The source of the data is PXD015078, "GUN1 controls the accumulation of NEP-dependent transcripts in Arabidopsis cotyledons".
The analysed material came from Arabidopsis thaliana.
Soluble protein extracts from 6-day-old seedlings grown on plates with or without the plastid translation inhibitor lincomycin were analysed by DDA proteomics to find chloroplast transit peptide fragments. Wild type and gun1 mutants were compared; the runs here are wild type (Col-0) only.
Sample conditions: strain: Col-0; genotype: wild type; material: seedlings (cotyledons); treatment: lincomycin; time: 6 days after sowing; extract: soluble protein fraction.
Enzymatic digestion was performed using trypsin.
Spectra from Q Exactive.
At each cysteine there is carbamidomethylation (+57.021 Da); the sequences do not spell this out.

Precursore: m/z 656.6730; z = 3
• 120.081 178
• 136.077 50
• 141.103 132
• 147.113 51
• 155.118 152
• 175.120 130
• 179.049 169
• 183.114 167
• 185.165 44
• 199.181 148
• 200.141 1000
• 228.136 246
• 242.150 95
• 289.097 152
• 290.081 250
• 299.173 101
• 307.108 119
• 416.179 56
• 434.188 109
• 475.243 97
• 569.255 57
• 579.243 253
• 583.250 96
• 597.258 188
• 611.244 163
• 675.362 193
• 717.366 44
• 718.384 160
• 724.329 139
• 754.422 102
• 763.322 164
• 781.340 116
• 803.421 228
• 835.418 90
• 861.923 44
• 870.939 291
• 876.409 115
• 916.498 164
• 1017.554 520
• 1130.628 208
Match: NIAAESDHITLQSINWR
Assignment confidence: high, 99%
Modifications: none | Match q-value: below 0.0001 | Protein: Ribose-phosphate pyrophosphokinase 4 (PRS4, Q680A5) | Order taken from the database: N1-I2, A4-H8, S13-I14, N15-W16
Ion assignments: 175.120: y1, 475.243: y3, 675.362: y5, 803.421: y6, 916.498: y7, 1017.554: y8, 1130.628: y9, 835.418: y14^2+, 870.939: y15^2+, 228.136: b2, 299.173: b3, 569.255: b6-NH3, 200.141: a2, 242.150: int. LQ